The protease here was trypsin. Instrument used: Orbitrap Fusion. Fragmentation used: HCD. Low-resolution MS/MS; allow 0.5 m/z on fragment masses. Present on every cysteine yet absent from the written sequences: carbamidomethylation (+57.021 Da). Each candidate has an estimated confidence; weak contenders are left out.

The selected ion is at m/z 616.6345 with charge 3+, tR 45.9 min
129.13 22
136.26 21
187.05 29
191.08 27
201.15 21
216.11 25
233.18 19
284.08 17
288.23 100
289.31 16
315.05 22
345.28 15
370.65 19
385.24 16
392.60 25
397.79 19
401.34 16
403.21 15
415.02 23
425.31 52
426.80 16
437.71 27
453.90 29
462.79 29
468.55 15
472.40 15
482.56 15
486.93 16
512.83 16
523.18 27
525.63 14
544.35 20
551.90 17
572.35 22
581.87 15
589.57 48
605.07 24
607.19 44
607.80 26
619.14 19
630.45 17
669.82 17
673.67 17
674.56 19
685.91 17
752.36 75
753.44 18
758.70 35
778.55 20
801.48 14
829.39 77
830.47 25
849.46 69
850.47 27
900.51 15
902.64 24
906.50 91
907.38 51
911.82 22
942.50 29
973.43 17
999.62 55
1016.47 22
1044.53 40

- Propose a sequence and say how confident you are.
  TRQEDQALGPYADDLR (confident, 99%)

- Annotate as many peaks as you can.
  136.26 → imm. Y
288.23 → y2
385.24 → y3-H2O
403.21 → y3
425.31 → y7²⁺
453.90 → y8²⁺
462.79 → b8-H2O²⁺
572.35 → y5-NH3
630.45 → b11²⁺ or b5
752.36 → y6
753.44 → y6 13C
801.48 → a7
829.39 → b7
830.47 → b7 13C
849.46 → y7
850.47 → y7 13C
906.50 → y8
907.38 → y8 13C
942.50 → b8
999.62 → b9

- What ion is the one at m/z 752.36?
  The ion observed at m/z 752.36 is y6. It represents the last 6 residues (YADDLR), charge 1+.

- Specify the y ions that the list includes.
  y2, y3, y6, y7 and y8.

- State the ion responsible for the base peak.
  The signal at m/z 288.23 is annotated y2: the last 2 residues (LR), charge 1+.